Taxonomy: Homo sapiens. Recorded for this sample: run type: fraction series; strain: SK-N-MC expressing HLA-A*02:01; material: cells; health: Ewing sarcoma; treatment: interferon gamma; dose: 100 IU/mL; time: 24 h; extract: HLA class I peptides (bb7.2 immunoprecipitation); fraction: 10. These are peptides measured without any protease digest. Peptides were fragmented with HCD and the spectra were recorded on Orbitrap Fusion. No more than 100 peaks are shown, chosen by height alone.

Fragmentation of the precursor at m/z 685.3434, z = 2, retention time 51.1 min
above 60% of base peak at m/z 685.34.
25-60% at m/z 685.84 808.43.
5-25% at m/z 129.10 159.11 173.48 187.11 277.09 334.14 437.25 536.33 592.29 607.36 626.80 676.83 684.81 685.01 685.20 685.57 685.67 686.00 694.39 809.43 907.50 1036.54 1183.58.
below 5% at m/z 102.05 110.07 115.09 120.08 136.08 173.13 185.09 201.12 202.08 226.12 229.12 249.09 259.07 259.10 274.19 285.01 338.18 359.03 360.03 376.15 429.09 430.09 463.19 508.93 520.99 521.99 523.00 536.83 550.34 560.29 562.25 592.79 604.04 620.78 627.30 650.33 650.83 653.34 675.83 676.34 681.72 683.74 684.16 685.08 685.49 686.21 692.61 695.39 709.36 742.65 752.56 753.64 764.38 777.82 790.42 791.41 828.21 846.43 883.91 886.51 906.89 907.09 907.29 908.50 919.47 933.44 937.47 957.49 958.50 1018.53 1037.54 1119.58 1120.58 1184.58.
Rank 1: SVM(+15.99)EVNSGIYRV
Assignment confidence: near certain, 99%
Molecular formula: C58H96N16O20S
Theoretical neutral mass: 1368.6708 Da
Precursor mass error: +1.1 ppm
Backbone bonds with an ion: 10 of 11
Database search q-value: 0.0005
Protein match: Heat shock 70 kDa protein 14 (HSPA14, Q0VDF9)
Location: 206-217
Order not shown by the fragments: S1-V2
Assignments: 102.05 [imm E], 136.08 [imm Y], 159.11 [a2], 187.11 [b2], 201.12 [internal EV-28], 202.08 [internal NS], 229.12 [internal EV], 249.09 [internal M(+15.99)E-28], 259.07 [internal M(+15.99)E-18], 259.10 [internal NSG], 274.19 [y2], 277.09 [internal M(+15.99)E], 334.14 [b3], 376.15 [internal VM(+15.99)E], 437.25 [y3], 463.19 [b4], 550.34 [y4], 560.29 [y10-64(2+)], 562.25 [b5], 592.29 [y10(2+)], 592.79 [y10(2+) isotope], 607.36 [y5], 626.80 [b11(2+)], 627.30 [b11(2+) isotope], 653.34 [p-64(2+)], 676.34 [p-18(2+)], 676.83 [p-17(2+)], 685.34 [p(2+)], 694.39 [y6], 695.39 [y6 isotope], 790.42 [y7-18], 791.41 [y7-17], 808.43 [y7], 809.43 [y7 isotope], 907.50 [y8], 908.50 [y8 isotope], 933.44 [b9], 1018.53 [y9-18], 1036.54 [y9], 1037.54 [y9 isotope], 1119.58 [y10-64], 1120.58 [y10-64 isotope], 1183.58 [y10], 1184.58 [y10 isotope]